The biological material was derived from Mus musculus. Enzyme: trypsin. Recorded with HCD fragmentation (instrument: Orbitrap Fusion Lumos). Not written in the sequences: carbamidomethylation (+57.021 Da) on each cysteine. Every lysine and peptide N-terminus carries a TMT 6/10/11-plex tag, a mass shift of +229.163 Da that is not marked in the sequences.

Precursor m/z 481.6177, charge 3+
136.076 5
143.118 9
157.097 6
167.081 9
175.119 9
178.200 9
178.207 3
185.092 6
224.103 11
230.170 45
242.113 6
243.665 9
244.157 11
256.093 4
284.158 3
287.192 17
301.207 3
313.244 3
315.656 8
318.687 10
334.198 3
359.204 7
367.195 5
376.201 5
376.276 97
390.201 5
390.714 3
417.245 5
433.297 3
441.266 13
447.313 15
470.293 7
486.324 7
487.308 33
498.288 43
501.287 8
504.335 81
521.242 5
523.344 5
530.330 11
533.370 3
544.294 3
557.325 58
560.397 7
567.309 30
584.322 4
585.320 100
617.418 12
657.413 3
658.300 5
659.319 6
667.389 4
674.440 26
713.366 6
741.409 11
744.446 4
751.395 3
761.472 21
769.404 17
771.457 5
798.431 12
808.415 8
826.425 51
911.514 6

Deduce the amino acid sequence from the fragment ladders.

Precursor record: m/z 481.6177 | charge 3+ | neutral mass 1441.831 Da.

y series, C-terminal residue first, counted from water plus a proton (19.018):
y1 376.276: +357.258 = K(+229.16)
y2 504.335: +128.059 = Q
y3 617.418: +113.083 = L/I
y4 674.440: +57.022 = G
y5 761.472: +87.032 = S
Subtracting the last y ion from MH+: 681.37 = a stretch that the mass alone does not identify

b series, read from the N-terminus, beginning at a proton (1.007):
b1 287.192: +286.185 = G with the terminal +229.16
b3 441.266: +154.074 = a gap that may be G + P (this step gives no order)
b4 498.288: +57.022 = G
b5 585.320: +87.032 = S
b7 769.404: +184.084 = a gap that may be P + S (this step gives no order)
b8 826.425: +57.021 = G
From the final b ion to the whole peptide (MH+ minus water): 598.40 = a stretch that the mass alone does not identify

The complement of y 761.472 lies 97.05 from b 585.320: P

The steps fix G[154.074 Da]GSPSGLQK, where a mass stands for residues that they leave open. Mass does not tell L from I, so L stands for either.

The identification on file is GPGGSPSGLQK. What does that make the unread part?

Gap 154.074 -> PG (154.074)
Whole peptide: calculated 1441.829 Da, measured 1441.831.

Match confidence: 99%
Assigned peaks: b5 585.320, y1 376.276, y2 504.335, a5 557.325, b8 826.425, tag ion 230.170, b4 498.288, y2-NH3 487.308, b5-H2O 567.309, y4 674.440, y5 761.472, b7 769.404, b1 287.192, b3 441.266, a8 798.431, y3 617.418, y2-NH3²⁺ 244.157, a7 741.409, internal-GSP-H2O 224.103, internal-SP-H2O 167.081, b8-H2O 808.415, y2-H2O 486.324, a4 470.293, internal-SP-CO 157.097, internal-SP 185.092, internal-GSP 242.113, y5-NH3 744.446, b7-H2O 751.395, y4-NH3 657.413
Probable second peptide in the scan: AAEM[+15.9949]EHLLER, 3+, precursor 481.92. Ions: y1 175.119, y3 417.245, b3 501.287, y4 530.330, y5 667.389